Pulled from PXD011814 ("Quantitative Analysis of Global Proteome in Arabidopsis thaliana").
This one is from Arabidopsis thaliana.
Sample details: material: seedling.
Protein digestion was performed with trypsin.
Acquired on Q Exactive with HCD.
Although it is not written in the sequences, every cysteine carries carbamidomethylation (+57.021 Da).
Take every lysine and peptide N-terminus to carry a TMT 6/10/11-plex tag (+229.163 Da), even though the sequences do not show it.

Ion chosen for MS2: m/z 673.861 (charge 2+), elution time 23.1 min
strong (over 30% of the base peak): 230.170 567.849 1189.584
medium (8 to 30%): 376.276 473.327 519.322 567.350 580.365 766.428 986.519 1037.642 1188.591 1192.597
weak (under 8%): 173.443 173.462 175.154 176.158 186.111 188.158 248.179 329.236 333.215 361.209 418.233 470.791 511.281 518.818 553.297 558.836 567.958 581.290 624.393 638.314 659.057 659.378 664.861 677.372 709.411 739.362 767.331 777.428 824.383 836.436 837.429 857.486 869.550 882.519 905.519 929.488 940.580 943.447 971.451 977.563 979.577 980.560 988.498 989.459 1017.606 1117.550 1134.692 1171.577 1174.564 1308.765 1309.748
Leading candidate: MGYGEGFK [99%]
Bond coverage: 7 of 7 | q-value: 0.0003 | Measured neutral mass: 1345.707 Da | Order taken from the database: none
Matched peaks:
- whole tag, 230.170
- a1, 333.215
- b1, 361.209
- y1, 376.276
- b2, 418.233
- a3, 553.297
- y3, 580.365
- b3, 581.290
- b4, 638.314
- p-H2O++, 664.861
- y4, 709.411
- y5, 766.428
- b6, 824.383
- y6, 929.488
- b7, 971.451
- y7, 986.519